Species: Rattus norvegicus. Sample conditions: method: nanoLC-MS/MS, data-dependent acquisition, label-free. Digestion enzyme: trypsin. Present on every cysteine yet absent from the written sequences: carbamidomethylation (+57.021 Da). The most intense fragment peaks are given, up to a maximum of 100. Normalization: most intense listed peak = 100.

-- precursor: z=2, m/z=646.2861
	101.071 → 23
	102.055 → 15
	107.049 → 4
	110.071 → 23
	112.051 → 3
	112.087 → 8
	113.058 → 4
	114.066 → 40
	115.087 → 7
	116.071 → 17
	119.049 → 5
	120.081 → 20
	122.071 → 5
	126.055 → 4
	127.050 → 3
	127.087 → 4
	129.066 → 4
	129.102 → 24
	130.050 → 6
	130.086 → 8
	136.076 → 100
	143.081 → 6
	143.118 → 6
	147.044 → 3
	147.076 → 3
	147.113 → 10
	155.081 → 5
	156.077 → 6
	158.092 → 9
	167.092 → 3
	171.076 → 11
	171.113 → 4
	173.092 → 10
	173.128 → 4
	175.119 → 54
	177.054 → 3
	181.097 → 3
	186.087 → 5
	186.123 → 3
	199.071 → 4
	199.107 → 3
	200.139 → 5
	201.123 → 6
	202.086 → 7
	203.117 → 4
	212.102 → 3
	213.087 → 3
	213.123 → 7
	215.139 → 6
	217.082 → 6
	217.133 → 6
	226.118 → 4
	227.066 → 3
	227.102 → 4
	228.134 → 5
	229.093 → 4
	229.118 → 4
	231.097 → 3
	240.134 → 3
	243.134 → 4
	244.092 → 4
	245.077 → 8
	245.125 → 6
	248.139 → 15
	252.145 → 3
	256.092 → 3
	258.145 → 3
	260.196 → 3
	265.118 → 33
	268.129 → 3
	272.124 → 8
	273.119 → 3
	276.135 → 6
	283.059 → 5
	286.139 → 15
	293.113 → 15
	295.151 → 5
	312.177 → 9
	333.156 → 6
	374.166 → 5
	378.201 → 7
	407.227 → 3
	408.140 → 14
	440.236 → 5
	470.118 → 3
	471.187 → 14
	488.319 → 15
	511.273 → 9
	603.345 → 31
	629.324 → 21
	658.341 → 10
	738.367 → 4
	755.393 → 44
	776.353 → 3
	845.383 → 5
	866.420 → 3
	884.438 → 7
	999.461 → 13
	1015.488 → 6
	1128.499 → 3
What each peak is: 175.119 y1 +R, 312.177 y2 +H, 440.236 y3 +Q, 511.273 y4 +A, 658.341 y5 +F, 755.393 y6 +P, 378.201 y6++, 884.438 y7 +E, 999.461 y8 +D, 1128.499 y9 +E, 293.113 b2 +YE, 408.140 b3 +D, 158.092 y1-NH3, 295.151 y2-NH3, 738.367 y6-NH3, 866.420 y7-H2O, 265.118 a2, 199.107 internal EP-CO, 217.082 internal ED-CO, 227.066 internal ED-H2O, 227.102 internal EP, 245.077 internal ED, 101.071 Q immonium, 102.055 E immonium, 110.071 H immonium, 112.087 R-NH3 immonium, 120.081 F immonium, 136.076 Y immonium
Interpretation: YEDEPFAQHR [99%]
Modifications: none
Molecular formula: C57H78N16O19
Calculated mass: 1290.5629 Da
Share of listed intensity explained: 49%
Measured neutral mass: 1290.558 Da
Cleavage: one end was not made by the enzyme
Residues the ladder does not order: none